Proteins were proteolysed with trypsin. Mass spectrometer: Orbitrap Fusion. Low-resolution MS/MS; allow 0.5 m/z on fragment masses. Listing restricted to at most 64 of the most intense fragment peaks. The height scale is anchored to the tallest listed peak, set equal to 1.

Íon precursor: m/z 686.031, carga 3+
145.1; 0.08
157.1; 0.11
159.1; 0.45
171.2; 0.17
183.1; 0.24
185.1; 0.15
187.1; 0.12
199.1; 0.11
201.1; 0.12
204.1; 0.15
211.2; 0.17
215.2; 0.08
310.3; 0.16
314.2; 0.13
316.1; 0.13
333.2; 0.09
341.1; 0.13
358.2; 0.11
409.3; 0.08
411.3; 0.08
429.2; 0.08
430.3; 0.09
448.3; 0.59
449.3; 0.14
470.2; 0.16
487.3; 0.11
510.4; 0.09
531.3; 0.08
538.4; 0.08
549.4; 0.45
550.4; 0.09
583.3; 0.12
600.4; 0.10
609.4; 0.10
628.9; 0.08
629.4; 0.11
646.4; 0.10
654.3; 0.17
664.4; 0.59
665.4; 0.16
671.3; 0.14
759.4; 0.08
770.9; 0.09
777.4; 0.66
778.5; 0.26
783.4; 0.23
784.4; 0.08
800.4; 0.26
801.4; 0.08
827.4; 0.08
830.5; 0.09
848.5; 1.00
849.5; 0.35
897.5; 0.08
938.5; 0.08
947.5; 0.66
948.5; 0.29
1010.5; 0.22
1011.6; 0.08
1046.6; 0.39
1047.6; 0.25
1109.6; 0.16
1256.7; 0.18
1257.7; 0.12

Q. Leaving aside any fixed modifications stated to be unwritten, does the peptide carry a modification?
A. No modifications to list.

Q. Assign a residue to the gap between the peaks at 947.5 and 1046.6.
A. The distance between the peaks is 99.1, which fits the residue mass of valine (V), 99.1.

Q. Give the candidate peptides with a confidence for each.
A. GNWELAEPIVVALDTPFGK 99%

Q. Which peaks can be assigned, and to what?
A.
204.1 → y2
448.3 → y4
549.4 → y5
664.4 → y6
777.4 → y7
848.5 → y8
947.5 → y9
1046.6 → y10
1256.7 → y12
628.9 → y12^2
358.2 → b3
487.3 → b4
600.4 → b5
671.3 → b6
800.4 → b7
897.5 → b8
1010.5 → b9
1109.6 → b10
187.1 → y2-NH3
430.3 → y4-H2O
531.3 → y5-H2O
759.4 → y7-H2O
830.5 → y8-H2O
341.1 → b3-NH3
470.2 → b4-NH3
583.3 → b5-NH3
654.3 → b6-NH3
783.4 → b7-NH3
159.1 → Imm-W
449.3 → y4+i
550.4 → y5+i
665.4 → y6+i
778.5 → y7+i
784.4 → b7-NH3+i
801.4 → b7+i
849.5 → y8+i
948.5 → y9+i
1011.6 → b9+i
1047.6 → y10+i
1257.7 → y12+i

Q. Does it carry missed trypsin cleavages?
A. None present.